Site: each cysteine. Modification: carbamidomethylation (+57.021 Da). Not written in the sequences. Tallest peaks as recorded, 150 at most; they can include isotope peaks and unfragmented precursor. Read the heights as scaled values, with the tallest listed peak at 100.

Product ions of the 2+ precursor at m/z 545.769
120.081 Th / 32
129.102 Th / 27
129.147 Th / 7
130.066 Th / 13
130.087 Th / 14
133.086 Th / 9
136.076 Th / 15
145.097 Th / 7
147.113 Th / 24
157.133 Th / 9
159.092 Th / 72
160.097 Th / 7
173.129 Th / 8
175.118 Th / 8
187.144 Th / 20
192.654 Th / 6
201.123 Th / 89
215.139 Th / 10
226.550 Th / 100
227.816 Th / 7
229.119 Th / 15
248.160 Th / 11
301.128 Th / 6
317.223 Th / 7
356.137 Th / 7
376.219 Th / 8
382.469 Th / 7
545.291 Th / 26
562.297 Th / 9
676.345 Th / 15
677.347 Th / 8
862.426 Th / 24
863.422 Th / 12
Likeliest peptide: DLWNWQTK [99%]
PTMs: none | Chemical formula: C51H71N13O14 | Theoretical neutral mass: 1089.5243 Da | Share of listed intensity explained: 53% | Cleavages seen: 6 of 7 | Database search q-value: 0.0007 | Measured neutral mass: 1089.523 Da
Assigned peaks: 201.123 a2, 159.092 immonium W, 129.102 y1-H2O, 147.113 y1, 862.426 y6, 676.345 y5, 229.119 b2, 130.087 y1-NH3, 863.422 y6 isotope, 248.160 y2, 562.297 y4, 677.347 y5 isotope, 376.219 y3, 160.097 immonium W isotope, 301.128 int(WN)

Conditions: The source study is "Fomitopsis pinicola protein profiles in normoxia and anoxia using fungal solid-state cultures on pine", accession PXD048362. The sample was prepared from Fomitopsis pinicola. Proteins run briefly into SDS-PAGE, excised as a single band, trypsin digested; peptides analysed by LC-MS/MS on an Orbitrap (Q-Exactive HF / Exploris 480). The protease here was trypsin. Instrument | Orbitrap Exploris 480.